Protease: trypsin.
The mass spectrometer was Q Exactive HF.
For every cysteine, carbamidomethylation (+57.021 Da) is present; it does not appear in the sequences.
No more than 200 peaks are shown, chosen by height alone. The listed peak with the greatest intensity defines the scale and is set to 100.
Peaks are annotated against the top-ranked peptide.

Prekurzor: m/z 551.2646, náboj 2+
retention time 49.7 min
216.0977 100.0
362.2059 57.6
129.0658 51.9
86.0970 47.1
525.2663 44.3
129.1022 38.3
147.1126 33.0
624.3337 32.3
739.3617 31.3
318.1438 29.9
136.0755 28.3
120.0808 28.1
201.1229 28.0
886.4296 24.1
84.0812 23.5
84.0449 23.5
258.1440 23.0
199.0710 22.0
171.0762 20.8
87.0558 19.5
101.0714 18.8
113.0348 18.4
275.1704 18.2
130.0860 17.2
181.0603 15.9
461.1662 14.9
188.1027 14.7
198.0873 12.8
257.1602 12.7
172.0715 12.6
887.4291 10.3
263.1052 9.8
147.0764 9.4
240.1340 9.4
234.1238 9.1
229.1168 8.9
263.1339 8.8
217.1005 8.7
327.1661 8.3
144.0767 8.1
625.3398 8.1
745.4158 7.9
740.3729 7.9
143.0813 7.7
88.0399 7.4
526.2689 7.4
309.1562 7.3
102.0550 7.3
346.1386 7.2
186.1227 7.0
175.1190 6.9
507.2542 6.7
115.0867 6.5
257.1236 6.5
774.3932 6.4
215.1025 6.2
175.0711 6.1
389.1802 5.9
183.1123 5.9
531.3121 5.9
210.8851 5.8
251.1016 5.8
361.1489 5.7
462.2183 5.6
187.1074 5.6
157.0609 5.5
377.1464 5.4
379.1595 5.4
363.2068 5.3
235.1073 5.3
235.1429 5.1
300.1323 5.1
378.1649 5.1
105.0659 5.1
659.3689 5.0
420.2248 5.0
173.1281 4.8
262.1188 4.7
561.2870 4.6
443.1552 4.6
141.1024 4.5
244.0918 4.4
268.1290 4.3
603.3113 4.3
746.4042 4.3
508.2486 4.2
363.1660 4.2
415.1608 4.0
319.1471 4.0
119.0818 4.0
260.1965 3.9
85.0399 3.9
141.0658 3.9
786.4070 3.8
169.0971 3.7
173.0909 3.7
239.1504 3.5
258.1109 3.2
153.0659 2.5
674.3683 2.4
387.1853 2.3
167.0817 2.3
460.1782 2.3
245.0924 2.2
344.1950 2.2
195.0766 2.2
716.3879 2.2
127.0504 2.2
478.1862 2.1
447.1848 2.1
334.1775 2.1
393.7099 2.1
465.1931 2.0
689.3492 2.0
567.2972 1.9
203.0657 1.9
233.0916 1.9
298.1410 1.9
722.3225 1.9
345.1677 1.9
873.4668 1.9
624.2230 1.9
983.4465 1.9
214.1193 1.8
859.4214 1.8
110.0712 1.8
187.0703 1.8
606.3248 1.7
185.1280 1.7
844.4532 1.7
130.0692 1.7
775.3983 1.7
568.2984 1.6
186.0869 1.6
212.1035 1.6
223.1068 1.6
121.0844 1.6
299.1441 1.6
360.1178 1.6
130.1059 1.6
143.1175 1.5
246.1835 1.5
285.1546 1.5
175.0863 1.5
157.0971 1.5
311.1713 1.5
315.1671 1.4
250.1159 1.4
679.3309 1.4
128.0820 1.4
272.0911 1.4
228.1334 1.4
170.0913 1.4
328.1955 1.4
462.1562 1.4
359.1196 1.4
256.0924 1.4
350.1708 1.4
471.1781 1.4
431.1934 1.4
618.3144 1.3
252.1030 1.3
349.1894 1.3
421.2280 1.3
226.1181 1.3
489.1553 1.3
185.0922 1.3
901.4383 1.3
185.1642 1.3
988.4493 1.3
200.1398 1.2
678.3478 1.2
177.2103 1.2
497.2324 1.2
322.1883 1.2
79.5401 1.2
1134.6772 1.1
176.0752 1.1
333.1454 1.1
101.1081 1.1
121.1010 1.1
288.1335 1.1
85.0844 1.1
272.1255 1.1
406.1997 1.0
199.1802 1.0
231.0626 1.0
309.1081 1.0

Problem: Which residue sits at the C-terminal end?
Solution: K = lysine.

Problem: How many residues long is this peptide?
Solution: Number of residues: 9.

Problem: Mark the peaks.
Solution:
* 84.04 = Imm-Q-NH3
* 84.08 = Imm-K-NH3
* 85.08 = Imm-K-NH3 iso1
* 87.06 = Imm-N
* 88.04 = Imm-D
* 101.07 = Imm-Q
* 101.11 = Imm-K
* 120.08 = Imm-F
* 121.08 = Imm-F iso1
* 129.10 = y1-H2O
* 130.09 = y1-NH3
* 130.11 = y1-H2O iso1
* 136.08 = Imm-Y
* 147.11 = y1
* 187.11 = internal DV-CO
* 188.10 = a2
* 198.09 = b2-H2O
* 199.07 = b2-NH3
* 215.10 = internal DV
* 216.10 = b2
* 217.10 = b2 iso1
* 223.11 = internal YS-CO
* 233.09 = internal YS-H2O
* 234.12 = internal NF-CO
* 251.10 = internal YS
* 252.10 = internal YS iso1
* 257.16 = y2-H2O
* 258.14 = y2-NH3
* 262.12 = internal NF
* 263.13 = y4^2
* 275.17 = y2
* 344.20 = y3-H2O
* 346.14 = b3-NH3
* 350.17 = internal VYS
* 361.15 = internal YSQ-H2O
* 362.21 = y3
* 363.17 = b3
* 363.21 = y3 iso1
* 377.15 = internal NFD
* 378.16 = internal DVY
* 379.16 = internal YSQ
* 460.18 = b4-H2O
* 461.17 = b4-NH3
* 507.25 = y4-H2O
* 525.27 = y4
* 526.27 = y4 iso1
* 606.32 = y5-H2O
* 624.33 = y5
* 625.34 = y5 iso1
* 739.36 = y6
* 886.43 = y7
* 887.43 = y7 iso1
* 983.45 = y8-NH3

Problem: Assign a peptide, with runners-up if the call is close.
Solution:
  TNFDVYSQK (confidence 0.99)